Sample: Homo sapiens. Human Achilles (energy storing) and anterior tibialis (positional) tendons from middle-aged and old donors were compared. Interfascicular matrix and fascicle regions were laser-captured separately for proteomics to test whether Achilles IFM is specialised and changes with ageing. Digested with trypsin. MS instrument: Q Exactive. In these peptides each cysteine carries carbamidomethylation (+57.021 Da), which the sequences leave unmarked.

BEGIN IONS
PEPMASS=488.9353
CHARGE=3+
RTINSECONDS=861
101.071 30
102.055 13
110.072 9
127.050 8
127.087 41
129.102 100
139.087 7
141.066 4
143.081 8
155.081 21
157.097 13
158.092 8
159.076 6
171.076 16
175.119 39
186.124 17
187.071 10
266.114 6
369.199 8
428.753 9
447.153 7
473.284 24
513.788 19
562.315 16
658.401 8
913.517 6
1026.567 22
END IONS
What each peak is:
  101.071 Imm-Q
  127.087 int(GP-CO)
  129.102 a2
  139.087 b2-H2O
  141.066 int(TG-H2O)
  143.081 int(P[+15.9949]G-CO)
  155.081 int(GP)
  157.097 b2
  158.092 y1-NH3
  159.076 int(TG)
  171.076 int(P[+15.9949]G)
  175.119 y1
  186.124 int(GK)
  428.753 y8^2
  473.284 y4
  513.788 y10^2
  562.315 y11^2
  658.401 y6
  913.517 y9
  1026.567 y10
Shortlist:
  GVQGPP[+15.9949]GPTGKP[+15.9949]GKR [fair]
Precursor neutral mass: 1463.784 Da